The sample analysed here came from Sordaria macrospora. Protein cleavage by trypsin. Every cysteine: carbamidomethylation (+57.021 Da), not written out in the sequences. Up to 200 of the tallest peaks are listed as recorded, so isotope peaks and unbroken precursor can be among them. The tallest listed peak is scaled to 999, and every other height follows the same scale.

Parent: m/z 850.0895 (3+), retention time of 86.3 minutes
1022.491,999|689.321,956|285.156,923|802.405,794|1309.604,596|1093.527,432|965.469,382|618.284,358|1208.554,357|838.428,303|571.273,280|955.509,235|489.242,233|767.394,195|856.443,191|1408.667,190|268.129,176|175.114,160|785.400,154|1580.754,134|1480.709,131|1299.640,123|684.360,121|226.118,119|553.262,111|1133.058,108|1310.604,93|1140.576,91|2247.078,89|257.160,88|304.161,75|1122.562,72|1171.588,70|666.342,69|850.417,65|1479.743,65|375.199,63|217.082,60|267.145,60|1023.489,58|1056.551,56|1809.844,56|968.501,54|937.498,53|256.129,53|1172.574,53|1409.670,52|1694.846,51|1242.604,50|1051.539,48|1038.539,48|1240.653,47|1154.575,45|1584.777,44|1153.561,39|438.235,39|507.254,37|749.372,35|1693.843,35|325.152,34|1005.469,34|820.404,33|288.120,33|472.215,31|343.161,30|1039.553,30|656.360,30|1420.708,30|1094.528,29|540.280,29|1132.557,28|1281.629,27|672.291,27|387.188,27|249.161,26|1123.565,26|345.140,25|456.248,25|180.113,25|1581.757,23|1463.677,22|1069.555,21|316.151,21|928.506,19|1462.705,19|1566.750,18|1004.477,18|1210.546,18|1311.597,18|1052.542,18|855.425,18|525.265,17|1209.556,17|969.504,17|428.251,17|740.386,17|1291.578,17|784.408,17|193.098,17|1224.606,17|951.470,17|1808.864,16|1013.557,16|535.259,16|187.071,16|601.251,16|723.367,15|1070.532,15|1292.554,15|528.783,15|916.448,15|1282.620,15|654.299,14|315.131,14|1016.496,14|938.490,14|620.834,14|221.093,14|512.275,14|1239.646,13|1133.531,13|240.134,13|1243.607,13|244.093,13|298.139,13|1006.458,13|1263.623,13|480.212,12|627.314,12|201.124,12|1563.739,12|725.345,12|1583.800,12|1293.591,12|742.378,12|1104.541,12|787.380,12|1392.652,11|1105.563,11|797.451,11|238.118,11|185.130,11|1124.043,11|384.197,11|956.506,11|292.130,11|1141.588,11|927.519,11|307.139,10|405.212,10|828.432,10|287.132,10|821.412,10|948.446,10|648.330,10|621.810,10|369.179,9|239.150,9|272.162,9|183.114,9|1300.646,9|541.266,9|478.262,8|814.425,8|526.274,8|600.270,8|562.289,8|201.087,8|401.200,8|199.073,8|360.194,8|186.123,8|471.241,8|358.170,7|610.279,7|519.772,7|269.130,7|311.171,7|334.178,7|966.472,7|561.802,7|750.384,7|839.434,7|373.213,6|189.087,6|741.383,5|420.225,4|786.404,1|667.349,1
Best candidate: NGLPGTSLDLTAVTDAGYLAENAER
Certainty: almost certain
Mods: none
Chemical formula: C108H174N30O41
Monoisotopic mass: 2547.2453 Da
Mass error: +0.5 ppm
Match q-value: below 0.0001
Protein: Polyketide synthase protein (SMACR_07685, A0A8S8ZY07)
Position in protein: 2165-2189
Species: Sordaria macrospora
Labelled peaks: 304.161 = y2, 375.199 = y3, 489.242 = y4, 618.284 = y5, 689.321 = y6, 802.405 = y7, 965.469 = y8, 1022.491 = y9, 1093.527 = y10, 1208.554 = y11, 1309.604 = y12, 1408.667 = y13, 1580.754 = y15, 1693.843 = y16, 1808.864 = y17, 1132.557 = y22 2+, 285.156 = b3, 540.280 = b6, 627.314 = b7, 855.425 = b9, 968.501 = b10, 1069.555 = b11, 1583.800 = b17, 287.132 = y2-NH3, 358.170 = y3-NH3, 472.215 = y4-NH3, 600.270 = y5-H2O, 672.291 = y6-NH3, 948.446 = y8-NH3, 1004.477 = y9-H2O, 1005.469 = y9-NH3, 1563.739 = y15-NH3, 2247.078 = y22-NH3, 1124.043 = y22-NH3 2+, 267.145 = b3-H2O, 268.129 = b3-NH3, 610.279 = b7-NH3, 723.367 = b8-NH3, 951.470 = b10-NH3, 1051.539 = b11-H2O, 257.160 = a3, 183.114 = int. SL-H2O, 185.130 = int. LA, 187.071 = int. DA, 189.087 = int. TS, 193.098 = int. GY-CO, 199.073 = int. TD-H2O, 201.087 = int. AE, 201.124 = int. SL, 217.082 = int. TD, 221.093 = int. GY, 238.118 = int. PGT-H2O, 244.093 = int. EN, 256.129 = int. PGT, 272.162 = int. TAV, 288.120 = int. TDA, 292.130 = int. AGY, 298.139 = int. SLD-H2O, 315.131 = int. AEN, 316.151 = int. SLD, 334.178 = int. GYL, 343.161 = int. PGTS, 345.140 = int. TDAG, 387.188 = int. AVTD, 401.200 = int. DLTA, 405.212 = int. AGYL, 456.248 = int. PGTSL, 571.273 = int. PGTSLD, 269.130 = b3-NH3 isotope, 966.472 = y8 isotope, 969.504 = b10 isotope, 1023.489 = y9 isotope, 1052.542 = b11-H2O isotope, 1094.528 = y10 isotope, 1209.556 = y11 isotope, 1310.604 = y12 isotope, 1311.597 = y12 2nd isotope, 1409.670 = y13 isotope, 1581.757 = y15 isotope, 1694.846 = y16 isotope